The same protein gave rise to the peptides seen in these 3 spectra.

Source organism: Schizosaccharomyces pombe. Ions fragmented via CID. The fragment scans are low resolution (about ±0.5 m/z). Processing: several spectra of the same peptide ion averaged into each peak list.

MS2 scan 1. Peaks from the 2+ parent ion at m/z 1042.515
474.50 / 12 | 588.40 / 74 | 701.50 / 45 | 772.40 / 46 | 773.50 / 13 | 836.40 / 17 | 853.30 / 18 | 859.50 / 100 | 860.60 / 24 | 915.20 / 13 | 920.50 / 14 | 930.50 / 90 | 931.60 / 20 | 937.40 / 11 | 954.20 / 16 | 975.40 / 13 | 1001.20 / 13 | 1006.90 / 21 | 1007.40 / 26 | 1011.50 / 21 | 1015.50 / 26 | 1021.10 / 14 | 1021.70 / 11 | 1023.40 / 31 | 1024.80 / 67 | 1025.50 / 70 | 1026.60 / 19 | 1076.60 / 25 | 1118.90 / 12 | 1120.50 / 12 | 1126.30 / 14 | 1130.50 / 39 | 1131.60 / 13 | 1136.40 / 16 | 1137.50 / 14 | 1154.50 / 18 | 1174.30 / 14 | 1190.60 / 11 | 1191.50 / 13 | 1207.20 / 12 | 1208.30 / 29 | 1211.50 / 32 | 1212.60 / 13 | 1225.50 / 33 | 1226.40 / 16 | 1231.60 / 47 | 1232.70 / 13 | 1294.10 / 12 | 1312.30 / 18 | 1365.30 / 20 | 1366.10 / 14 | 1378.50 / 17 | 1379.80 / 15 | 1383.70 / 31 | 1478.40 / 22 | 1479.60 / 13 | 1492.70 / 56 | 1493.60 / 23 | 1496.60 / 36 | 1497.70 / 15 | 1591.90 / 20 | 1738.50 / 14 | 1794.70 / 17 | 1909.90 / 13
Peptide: NC[Carbamidomethyl]AFVNFTSLASAINAIDR - 0.99
Peak labels: 588.40 y5 | 701.50 y6 | 772.40 y7 | 859.50 y8 | 930.50 y9 | 1130.50 y11 | 1231.60 y12 | 1378.50 y13 | 1492.70 y14 | 1591.90 y15 | 853.30 b7 | 954.20 b8 | 1154.50 b10 | 1225.50 b11 | 1383.70 b13 | 1496.60 b14 | 1794.70 b17 | 1909.90 b18 | 836.40 b7-NH3 | 937.40 b8-NH3 | 1023.40 b9-H2O | 1136.40 b10-H2O | 773.50 y7 13C | 860.60 y8 13C | 931.60 y9 13C | 1131.60 y11 13C | 1226.40 b11 13C | 1232.70 y12 13C | 1493.60 y14 13C | 1497.70 b14 13C

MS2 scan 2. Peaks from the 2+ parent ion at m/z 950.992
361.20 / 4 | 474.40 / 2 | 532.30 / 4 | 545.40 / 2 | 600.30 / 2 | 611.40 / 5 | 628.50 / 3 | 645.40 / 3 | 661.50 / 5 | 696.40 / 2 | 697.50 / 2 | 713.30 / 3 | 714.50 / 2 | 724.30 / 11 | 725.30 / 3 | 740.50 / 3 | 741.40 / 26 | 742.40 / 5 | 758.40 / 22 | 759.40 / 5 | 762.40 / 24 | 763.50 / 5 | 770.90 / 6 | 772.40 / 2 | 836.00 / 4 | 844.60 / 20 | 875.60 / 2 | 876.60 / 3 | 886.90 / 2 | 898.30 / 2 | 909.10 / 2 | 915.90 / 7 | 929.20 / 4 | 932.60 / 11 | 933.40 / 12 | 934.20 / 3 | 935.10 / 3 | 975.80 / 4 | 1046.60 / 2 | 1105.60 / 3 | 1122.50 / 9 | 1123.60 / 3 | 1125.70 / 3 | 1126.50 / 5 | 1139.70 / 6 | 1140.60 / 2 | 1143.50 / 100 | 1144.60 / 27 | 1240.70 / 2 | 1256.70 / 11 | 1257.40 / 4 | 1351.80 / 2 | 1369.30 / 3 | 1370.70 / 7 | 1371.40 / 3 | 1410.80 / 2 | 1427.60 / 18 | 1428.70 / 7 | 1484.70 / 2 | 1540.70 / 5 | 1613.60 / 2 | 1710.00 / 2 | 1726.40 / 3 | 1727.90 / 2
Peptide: NVFLGNLPNGITEDEIR - 0.99
Peak labels: 532.30 y4 | 661.50 y5 | 762.40 y6 | 875.60 y7 | 932.60 y8 | 1046.60 y9 | 1143.50 y10 | 1256.70 y11 | 1370.70 y12 | 1427.60 y13 | 1540.70 y14 | 770.90 y14²⁺ | 844.60 y15²⁺ | 361.20 b3 | 474.40 b4 | 645.40 b6 | 758.40 b7 | 1139.70 b11 | 1240.70 b12 | 1484.70 b14 | 1125.70 y10-H2O | 1126.50 y10-NH3 | 1410.80 y13-NH3 | 628.50 b6-NH3 | 740.50 b7-H2O | 741.40 b7-NH3 | 1122.50 b11-NH3 | 1351.80 b13-H2O | 1710.00 b16-NH3 | 742.40 b7-NH3 13C | 759.40 b7 13C | 763.50 y6 13C | 1123.60 b11-NH3 13C | 1140.60 b11 13C | 1144.60 y10 13C | 1428.70 y13 13C

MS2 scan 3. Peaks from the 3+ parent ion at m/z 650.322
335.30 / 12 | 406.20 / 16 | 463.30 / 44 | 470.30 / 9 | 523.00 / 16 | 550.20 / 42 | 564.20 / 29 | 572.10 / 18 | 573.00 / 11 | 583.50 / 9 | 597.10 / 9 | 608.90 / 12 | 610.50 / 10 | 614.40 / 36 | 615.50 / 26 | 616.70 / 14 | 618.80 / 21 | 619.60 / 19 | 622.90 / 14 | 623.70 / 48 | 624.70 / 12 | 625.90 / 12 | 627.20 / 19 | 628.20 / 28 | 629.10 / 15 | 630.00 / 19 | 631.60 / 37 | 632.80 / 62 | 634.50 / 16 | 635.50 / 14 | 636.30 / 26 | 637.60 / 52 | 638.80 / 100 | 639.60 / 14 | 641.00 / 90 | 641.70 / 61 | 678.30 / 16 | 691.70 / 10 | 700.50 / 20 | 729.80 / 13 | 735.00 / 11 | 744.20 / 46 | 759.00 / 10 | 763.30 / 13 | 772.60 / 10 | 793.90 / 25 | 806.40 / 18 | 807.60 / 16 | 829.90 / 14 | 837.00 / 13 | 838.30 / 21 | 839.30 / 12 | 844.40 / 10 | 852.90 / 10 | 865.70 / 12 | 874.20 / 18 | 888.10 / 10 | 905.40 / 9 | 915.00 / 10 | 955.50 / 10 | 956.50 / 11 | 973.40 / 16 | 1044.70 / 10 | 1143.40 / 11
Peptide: NSASNSSVLLAVQQSGAC[Carbamidomethyl]R - 0.99
Peak labels: 335.30 y2 | 406.20 y3 | 463.30 y4 | 550.20 y5 | 678.30 y6 | 806.40 y7 | 905.40 y8 | 973.40 b10 | 1044.70 b11 | 523.00 b11²⁺ | 636.30 b13²⁺ | 700.50 b14²⁺ | 744.20 b15²⁺ | 772.60 b16²⁺ | 888.10 b18²⁺

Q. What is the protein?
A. Negative regulator of differentiation 1 (nrd1, Q09702).

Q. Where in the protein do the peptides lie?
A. NSASNSSVLLAVQQSGACR (188-206), NVFLGNLPNGITEDEIR (207-223), NCAFVNFTSLASAINAIDR (450-468).

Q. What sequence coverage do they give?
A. The peptides cover 55 of the 529 residues, i.e. 10%.